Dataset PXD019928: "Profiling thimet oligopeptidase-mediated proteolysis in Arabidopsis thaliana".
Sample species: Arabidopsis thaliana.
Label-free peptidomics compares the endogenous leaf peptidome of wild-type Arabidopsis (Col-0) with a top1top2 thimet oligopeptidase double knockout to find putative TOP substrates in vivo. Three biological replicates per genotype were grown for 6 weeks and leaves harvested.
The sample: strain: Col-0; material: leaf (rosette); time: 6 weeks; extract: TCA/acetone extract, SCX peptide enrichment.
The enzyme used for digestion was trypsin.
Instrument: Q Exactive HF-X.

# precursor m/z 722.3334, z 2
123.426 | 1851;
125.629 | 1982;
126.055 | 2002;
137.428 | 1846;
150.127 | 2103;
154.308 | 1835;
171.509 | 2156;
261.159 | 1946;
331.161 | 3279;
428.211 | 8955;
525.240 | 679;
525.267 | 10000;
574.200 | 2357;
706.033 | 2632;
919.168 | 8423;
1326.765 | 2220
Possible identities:
* KSDSDDATVPPPSGA	60%
Observed mass: 1442.652 Da
Assigned peaks: 331.161 b3; 428.211 y5; 525.267 y6